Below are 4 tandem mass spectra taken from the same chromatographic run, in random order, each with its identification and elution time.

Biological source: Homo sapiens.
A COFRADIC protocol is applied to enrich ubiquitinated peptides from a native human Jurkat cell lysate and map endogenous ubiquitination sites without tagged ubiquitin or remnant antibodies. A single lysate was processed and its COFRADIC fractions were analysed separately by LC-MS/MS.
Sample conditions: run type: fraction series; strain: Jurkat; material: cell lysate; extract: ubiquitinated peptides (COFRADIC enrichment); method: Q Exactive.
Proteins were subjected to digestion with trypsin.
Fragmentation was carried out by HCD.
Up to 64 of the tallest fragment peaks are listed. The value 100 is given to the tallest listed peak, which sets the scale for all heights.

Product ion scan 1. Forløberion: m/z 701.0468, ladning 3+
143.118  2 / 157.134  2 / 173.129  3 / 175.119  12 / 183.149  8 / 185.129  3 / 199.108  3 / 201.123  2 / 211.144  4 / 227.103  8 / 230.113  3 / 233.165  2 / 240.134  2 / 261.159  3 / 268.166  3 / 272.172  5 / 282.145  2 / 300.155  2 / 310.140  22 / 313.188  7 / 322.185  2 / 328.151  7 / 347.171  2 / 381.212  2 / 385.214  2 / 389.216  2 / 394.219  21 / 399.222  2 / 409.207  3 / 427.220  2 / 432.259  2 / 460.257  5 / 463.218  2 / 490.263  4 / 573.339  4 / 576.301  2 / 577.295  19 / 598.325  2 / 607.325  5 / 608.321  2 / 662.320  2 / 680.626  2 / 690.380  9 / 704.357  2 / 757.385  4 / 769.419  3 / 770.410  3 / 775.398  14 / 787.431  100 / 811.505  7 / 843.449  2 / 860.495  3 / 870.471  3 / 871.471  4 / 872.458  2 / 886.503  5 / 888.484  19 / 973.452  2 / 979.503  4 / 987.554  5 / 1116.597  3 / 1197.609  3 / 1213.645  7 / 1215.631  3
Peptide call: IAQFLSDIPETVPLSTVN[+0.9840]R
Estimated probability: 99%
Not ruled out: none found
Assigned peaks:
157.134	a2
173.129	int. LS-CO
175.119	y1
183.149	int. IP-CO
185.129	b2
199.108	int. PE-CO
201.123	int. LS
211.144	int. IP
227.103	int. PE
233.165	int. FL-CO
261.159	int. FL
310.140	int. PET-H2O
313.188	b3
328.151	int. PET
347.171	int. AQF
385.214	y7-H2O++
389.216	y3
394.219	y7++
399.222	int. PLST
427.220	int. PETV
432.259	a4
460.257	b4
463.218	int. FLSD
490.263	y4
573.339	b5
577.295	y5
598.325	y11-H2O++
607.325	y11++
690.380	y6
757.385	b7-H2O
769.419	y7-H2O
770.410	y7-NH3
775.398	b7
787.431	y7
860.495	a8
870.471	b8-H2O
886.503	y8
888.484	b8
987.554	y9
1116.597	y10
1197.609	b11-H2O
1213.645	y11
1215.631	b11
Retention time: 28.7 min

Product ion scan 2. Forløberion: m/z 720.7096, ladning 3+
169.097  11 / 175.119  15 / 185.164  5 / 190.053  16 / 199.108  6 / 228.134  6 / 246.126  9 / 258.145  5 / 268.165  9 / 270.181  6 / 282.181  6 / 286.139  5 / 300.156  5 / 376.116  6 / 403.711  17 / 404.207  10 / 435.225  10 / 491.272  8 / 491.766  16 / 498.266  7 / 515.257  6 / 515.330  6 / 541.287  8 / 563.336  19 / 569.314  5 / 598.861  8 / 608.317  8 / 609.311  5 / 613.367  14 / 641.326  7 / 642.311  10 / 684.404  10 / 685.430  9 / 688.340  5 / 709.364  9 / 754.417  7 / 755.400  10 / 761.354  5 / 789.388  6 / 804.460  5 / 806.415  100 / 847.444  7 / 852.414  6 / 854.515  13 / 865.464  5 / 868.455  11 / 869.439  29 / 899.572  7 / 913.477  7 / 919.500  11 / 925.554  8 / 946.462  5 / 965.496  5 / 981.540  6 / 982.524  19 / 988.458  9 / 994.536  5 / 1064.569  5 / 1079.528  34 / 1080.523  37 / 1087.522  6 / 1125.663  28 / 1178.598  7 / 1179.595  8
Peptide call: [+43.0058]-VKQENLNLVC[+57.0215]IPTSFQAR
Estimated probability: 99%
Not ruled out: none found
Assigned peaks:
175.119	y1
199.108	int. PT
228.134	int. NL
286.139	int. PTS
403.711	y7++
435.225	b7++
491.766	b8++
608.317	y5
642.311	b5
709.364	y6
755.400	b6
789.388	y7-NH3
806.415	y7
852.414	b7-NH3
869.439	b7
919.500	y8
965.496	b8-NH3
982.524	b8
1064.569	b9-NH3
1079.528	y9
1080.523	y9 M+1
1178.598	y10
1179.595	y10 M+1
Retention time: 27.3 min

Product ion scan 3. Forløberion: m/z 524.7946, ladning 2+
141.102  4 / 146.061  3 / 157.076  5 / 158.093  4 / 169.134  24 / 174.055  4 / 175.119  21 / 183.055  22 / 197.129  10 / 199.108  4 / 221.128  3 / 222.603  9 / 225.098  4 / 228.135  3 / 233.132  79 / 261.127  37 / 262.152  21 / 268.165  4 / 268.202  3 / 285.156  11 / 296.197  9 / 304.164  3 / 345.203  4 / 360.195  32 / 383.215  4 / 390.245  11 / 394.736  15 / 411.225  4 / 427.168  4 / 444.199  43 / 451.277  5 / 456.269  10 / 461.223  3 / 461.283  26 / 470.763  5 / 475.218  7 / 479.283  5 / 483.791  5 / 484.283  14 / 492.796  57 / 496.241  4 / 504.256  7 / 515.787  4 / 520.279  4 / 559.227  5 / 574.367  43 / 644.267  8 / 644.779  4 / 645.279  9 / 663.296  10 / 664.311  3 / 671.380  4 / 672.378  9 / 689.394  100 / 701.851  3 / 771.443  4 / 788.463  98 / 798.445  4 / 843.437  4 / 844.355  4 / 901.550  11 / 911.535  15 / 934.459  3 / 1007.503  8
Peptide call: M[+15.9949]LVDLAKSR
Estimated probability: 99%
Not ruled out: none found
Assigned peaks:
158.093	y1-NH3
175.119	y1
197.129	b2-CH4SO
233.132	a2
261.127	b2
262.152	y2
296.197	b3-CH4SO
345.203	y6++
360.195	b3
390.245	y3
394.736	y7++
411.225	b4-CH4SO
451.277	y8++
461.283	y4
475.218	b4
492.796	prec-CH4SO++
515.787	prec-H2O++
574.367	y5
671.380	y6-H2O
689.394	y6
771.443	y7-NH3
788.463	y7
901.550	y8
Retention time: 19.3 min

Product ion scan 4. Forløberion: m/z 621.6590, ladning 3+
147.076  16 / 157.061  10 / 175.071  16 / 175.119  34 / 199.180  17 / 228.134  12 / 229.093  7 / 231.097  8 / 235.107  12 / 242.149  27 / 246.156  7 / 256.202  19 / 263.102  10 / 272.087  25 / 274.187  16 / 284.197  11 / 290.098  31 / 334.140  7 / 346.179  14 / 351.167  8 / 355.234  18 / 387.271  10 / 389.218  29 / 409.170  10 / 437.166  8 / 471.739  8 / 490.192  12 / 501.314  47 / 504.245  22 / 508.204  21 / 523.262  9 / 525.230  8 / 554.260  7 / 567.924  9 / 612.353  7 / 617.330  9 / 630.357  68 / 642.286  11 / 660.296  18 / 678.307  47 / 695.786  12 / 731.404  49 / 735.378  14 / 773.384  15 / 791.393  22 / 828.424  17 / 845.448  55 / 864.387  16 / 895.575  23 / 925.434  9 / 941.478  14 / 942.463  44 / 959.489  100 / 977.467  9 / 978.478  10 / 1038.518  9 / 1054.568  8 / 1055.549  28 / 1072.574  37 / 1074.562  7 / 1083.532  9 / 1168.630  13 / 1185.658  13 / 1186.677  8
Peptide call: SSDFAK[+42.0106]IINNTENLVR
Estimated probability: 99%
Not ruled out: none found
Assigned peaks:
147.076	a2
157.061	b2-H2O
175.071	b2
175.119	y1
228.134	int. IN
229.093	int. NN
231.097	int. TE
235.107	int. DF-CO
242.149	int. AK[+42.0106]
256.202	int. K[+42.0106]I-CO
263.102	int. DF
272.087	b3-H2O
274.187	y2
284.197	int. K[+42.0106]I
290.098	b3
334.140	int. DFA
355.234	int. AK[+42.0106]I
387.271	y3
389.218	int. FAK[+42.0106]
409.170	a4
437.166	b4
471.739	y8-NH3++
490.192	b5-H2O
501.314	y4
504.245	int. DFAK[+42.0106]
508.204	b5
630.357	y5
660.296	b6-H2O
678.307	b6
731.404	y6
773.384	b7-H2O
791.393	b7
828.424	y7-NH3
845.448	y7
941.478	y8-H2O
942.463	y8-NH3
959.489	y8
1054.568	y9-H2O
1055.549	y9-NH3
1072.574	y9
1168.630	y10-NH3
1185.658	y10
Retention time: 28.8 min